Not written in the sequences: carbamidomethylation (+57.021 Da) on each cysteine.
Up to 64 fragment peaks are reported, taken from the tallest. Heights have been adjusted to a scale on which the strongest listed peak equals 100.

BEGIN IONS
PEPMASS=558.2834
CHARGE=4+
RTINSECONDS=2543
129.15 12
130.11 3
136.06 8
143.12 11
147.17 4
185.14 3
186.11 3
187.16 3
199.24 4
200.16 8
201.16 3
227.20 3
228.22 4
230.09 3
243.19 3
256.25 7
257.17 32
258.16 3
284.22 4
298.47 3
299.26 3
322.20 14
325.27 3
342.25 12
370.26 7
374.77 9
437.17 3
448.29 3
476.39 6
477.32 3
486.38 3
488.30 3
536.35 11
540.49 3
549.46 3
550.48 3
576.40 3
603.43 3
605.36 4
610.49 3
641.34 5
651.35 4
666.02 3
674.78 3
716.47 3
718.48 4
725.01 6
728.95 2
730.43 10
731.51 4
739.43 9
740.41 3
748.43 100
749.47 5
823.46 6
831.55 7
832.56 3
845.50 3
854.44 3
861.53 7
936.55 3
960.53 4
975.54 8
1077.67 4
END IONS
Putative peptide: AKQNQALQEMQDELDNVKK
ID confidence: near certain, 99%
Precursor error: -0.6 ppm
Bonds covered: 9 of 18
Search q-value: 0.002
Residues whose order the peaks leave open: A1-K2, Q3-A6, L7-E9, M10-Q11, N16-K18
Peaks accounted for: [(147.17, "y1"), (488.30, "y4"), (603.43, "y5"), (716.47, "y6"), (845.50, "y7"), (960.53, "y8"), (610.49, "y10++"), (200.16, "b2"), (641.34, "b6"), (129.15, "y1-H2O"), (257.17, "y2-H2O")]

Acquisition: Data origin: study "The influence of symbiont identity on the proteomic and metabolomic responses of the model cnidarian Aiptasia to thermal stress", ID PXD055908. Derived from Exaiptasia diaphana. Sample details: material: host tissue fraction (symbionts removed). The proteins were cleaved with trypsin. How were the spectra acquired? On Orbitrap Fusion Lumos, using HCD. Fragment m/z values are accurate only to about 0.5.